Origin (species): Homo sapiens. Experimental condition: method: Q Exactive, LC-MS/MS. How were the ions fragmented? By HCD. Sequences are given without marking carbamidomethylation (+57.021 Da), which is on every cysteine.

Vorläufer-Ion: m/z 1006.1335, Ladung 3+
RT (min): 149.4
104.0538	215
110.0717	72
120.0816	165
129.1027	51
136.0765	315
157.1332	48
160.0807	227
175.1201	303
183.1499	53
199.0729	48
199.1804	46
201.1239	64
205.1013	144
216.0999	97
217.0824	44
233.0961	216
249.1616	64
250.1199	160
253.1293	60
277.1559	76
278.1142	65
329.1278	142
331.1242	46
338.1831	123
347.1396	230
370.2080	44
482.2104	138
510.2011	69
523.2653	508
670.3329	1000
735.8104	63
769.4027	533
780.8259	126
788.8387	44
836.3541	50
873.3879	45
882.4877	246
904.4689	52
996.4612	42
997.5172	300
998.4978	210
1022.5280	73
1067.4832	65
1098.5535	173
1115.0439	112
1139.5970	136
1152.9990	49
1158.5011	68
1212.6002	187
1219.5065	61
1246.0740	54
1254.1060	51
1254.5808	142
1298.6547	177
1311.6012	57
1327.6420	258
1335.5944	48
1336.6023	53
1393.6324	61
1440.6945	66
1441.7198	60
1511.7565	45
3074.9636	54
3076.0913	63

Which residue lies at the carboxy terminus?
Residue: arginine (R).

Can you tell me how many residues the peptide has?
Peptide length = 28 residues.

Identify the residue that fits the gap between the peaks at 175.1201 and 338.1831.
Subtraction gives 163.0630, which matches the residue mass of tyrosine (Y) (163.0633).

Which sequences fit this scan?
MTNYGEEGTHVGSAAALDNTDLVFGQYR (99%)

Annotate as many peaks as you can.
175.1201 = y1, 338.1831 = y2, 523.2653 = y4, 670.3329 = y5, 769.4027 = y6, 882.4877 = y7, 997.5172 = y8, 1098.5535 = y9, 1212.6002 = y10, 1327.6420 = y11, 1440.6945 = y12, 1511.7565 = y13, 1254.1060 = y24++, 233.0961 = b2, 347.1396 = b3, 510.2011 = b4, 1219.5065 = b11, 788.8387 = b16++, 329.1278 = b3-H2O, 205.1013 = a2, 482.2104 = a4, 199.0729 = int. TD-H2O, 216.0999 = int. TN, 217.0824 = int. TD, 250.1199 = int. NY-CO, 278.1142 = int. NY, 331.1242 = int. DNT, 104.0538 = M immonium, 110.0717 = H immonium, 120.0816 = F immonium, 136.0765 = Y immonium

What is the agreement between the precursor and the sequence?
The error is +3.9 ppm relative to the theoretical m/z of 1006.1296.

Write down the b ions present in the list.
b2, b3, b4, b11 and b16.